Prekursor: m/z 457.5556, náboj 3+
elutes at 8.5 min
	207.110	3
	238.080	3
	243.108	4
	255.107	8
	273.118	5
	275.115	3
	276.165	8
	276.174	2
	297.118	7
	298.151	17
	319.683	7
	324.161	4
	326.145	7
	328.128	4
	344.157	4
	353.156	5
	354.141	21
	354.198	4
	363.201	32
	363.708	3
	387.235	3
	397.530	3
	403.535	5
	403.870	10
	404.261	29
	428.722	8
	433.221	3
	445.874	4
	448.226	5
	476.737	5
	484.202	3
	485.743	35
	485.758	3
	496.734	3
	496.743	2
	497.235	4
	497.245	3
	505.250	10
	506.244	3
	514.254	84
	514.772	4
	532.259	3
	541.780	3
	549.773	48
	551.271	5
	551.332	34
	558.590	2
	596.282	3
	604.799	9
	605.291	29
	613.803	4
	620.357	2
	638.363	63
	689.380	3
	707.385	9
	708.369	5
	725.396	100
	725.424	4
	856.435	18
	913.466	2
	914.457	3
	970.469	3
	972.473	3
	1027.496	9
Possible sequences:
- GSQAGGGMSSFKTR: confident
PTMs: none | Precursor mass error: +3.0 ppm | Share of listed intensity explained: 80% | Backbone bonds with an ion: 11 of 13 | Order not shown by the fragments: G1-S2, T13-R14
Interpreted peaks: 243.108 = internal AGGG, 255.107 = b3-H2O, 273.118 = b3, 276.165 = y2, 319.683 = y5²⁺, 326.145 = b4-H2O, 344.157 = b4, 354.198 = y6-H2O²⁺, 363.201 = y6²⁺, 387.235 = y3-NH3, 404.261 = y3, 428.722 = y7²⁺, 448.226 = y8-H2O²⁺, 476.737 = y9-H2O²⁺, 485.743 = y9²⁺, 505.250 = y10-H2O²⁺, 514.254 = y10²⁺, 549.773 = y11²⁺, 551.332 = y4, 604.799 = y12-H2O²⁺, 605.291 = y12-NH3²⁺, 613.803 = y12²⁺, 620.357 = y5-H2O, 638.363 = y5, 707.385 = y6-H2O, 708.369 = y6-NH3, 725.396 = y6, 856.435 = y7, 913.466 = y8, 970.469 = y9, 1027.496 = y10

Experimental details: Derived from Mus musculus. Conditions of this sample: material: muscle; extract: endogenous peptide extract. The experiment did not involve protease digestion of the sample. Measurements were performed with timsTOF HT as the instrument.